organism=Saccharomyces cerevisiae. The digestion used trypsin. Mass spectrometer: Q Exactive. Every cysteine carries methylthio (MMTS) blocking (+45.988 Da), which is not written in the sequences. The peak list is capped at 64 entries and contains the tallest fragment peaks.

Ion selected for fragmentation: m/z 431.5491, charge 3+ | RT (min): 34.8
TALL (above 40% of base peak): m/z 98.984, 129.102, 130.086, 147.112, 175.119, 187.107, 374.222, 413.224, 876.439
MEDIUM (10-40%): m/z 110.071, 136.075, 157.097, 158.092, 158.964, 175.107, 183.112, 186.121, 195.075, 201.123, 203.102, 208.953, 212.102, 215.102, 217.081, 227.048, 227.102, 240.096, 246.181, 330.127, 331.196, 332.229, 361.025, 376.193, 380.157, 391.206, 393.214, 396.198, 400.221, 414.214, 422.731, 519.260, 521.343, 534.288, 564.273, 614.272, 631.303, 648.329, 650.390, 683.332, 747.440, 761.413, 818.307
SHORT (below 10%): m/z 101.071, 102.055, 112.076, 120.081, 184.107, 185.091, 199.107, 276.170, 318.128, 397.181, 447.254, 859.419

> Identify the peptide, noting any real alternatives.
1) TTDVDLNSDGKK [0.99]

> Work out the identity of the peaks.
m/z 129.102: y(1)-H2O
m/z 130.086: y(1)-NH3
m/z 147.112: y(1)
m/z 175.107: a(2)
m/z 185.091: b(2)-H2O
m/z 203.102: b(2)
m/z 318.128: b(3)
m/z 330.127: internal DVD
m/z 332.229: y(3)
m/z 447.254: y(4)
m/z 534.288: y(5)
m/z 631.303: y(6)-NH3
m/z 648.329: y(6)
m/z 761.413: y(7)
m/z 859.419: y(8)-NH3
m/z 876.439: y(8)

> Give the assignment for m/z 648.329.
Assignment for m/z 648.329: y(6), i.e. the last 6 residues (NSDGKK), charge 1+.

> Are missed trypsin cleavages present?
The chain stayed uncut after K11, which makes 1.

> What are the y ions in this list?
y1, y3, y4, y5, y6, y7 and y8.